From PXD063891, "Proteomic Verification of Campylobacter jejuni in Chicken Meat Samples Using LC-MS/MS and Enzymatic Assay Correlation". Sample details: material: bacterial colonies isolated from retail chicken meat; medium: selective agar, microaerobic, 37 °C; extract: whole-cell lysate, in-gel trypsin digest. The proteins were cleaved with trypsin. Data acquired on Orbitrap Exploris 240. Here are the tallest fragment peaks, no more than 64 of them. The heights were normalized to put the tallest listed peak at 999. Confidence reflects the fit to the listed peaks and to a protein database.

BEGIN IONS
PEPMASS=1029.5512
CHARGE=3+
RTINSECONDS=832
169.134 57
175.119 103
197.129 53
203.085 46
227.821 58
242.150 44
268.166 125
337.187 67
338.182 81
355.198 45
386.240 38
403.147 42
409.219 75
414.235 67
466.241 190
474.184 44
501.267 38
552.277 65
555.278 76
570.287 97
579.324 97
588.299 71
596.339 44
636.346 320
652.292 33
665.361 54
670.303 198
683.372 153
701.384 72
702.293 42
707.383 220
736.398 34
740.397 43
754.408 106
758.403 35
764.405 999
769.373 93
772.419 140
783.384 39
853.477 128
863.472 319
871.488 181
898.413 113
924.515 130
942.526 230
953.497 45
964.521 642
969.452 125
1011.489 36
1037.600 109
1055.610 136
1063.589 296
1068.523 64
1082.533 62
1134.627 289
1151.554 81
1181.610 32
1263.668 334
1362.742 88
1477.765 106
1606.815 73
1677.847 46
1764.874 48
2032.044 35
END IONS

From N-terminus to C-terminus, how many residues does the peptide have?
Residues: 33.

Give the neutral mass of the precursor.
3085.632 Da, i.e. (m/z − 1.00728) × 3.

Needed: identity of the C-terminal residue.
R, arginine.

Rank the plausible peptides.
ALSGASSIALALPVASAEDVEAVTVGAGLGAYR
Match confidence: near certain
Could also be: none

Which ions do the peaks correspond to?
175.119 (y1) | 338.182 (y2) | 409.219 (y3) | 466.241 (y4) | 579.324 (y5) | 636.346 (y6) | 707.383 (y7) | 764.405 (y8) | 863.472 (y9) | 964.521 (y10) | 1063.589 (y11) | 1134.627 (y12) | 1263.668 (y13) | 1362.742 (y14) | 1477.765 (y15) | 1606.815 (y16) | 1677.847 (y17) | 1764.874 (y18) | 2032.044 (y21) | 758.403 (b9) | 871.488 (b10) | 942.526 (b11) | 1055.610 (b12) | 740.397 (b9-H2O) | 853.477 (b10-H2O) | 924.515 (b11-H2O) | 1037.600 (b12-H2O) | 169.134 (int PV-CO) | 197.129 (int PV) | 242.150 (int AGL) | 268.166 (int PVA) | 355.198 (int PVAS) | 403.147 (int SAED) | 555.278 (int PVASAE)

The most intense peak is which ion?
At m/z 764.405 the ion is y8, which denotes the last 8 residues (GAGLGAYR), charge 1+.

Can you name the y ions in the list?
y1, y2, y3, y4, y5, y6, y7, y8, y9, y10, y11, y12, y13, y14, y15, y16, y17, y18 and y21.

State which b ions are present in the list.
b9, b10, b11 and b12.